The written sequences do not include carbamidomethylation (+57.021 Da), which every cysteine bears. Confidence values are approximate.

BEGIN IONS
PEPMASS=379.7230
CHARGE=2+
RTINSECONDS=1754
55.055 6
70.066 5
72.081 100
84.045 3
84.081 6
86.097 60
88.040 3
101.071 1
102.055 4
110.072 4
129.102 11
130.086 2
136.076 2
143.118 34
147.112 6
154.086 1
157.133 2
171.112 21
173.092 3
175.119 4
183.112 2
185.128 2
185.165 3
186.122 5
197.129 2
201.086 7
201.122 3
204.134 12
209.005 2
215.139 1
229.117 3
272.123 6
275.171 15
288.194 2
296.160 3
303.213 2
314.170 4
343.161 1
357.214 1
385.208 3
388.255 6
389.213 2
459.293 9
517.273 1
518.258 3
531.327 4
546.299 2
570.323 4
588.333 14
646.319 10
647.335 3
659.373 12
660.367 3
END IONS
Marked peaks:
ion	m/z
immonium V	72.081
immonium E-H2O	84.045
immonium K-NH3	84.081
immonium L/I	86.097
immonium E	102.055
y1-H2O	129.102
y1-NH3	130.086
a2	143.118
y1	147.112
internal AL-CO	157.133
b2	171.112
internal AE-CO	173.092
internal AL	185.128
y2-H2O	186.122
internal AE	201.086
y2	204.134
internal AEA	272.123
y3	275.171
internal EAL-H2O	296.160
internal EAL	314.170
internal AEAL	385.208
y4	388.255
y5	459.293
y6-H2O	570.323
y6	588.333
y7	659.373
ID: VAEALAGK
Chance of being right: 0.99
Intensity explained: 82%; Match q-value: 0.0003; Taxon: Amycolatopsis mediterranei; Measured neutral mass: 757.431 Da; Order taken from the database: none

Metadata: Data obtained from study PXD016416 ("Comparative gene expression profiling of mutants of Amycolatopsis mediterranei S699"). Biological source: Amycolatopsis mediterranei S699. Sample details: material: cells. enzyme=trypsin. The spectra were recorded on Q Exactive.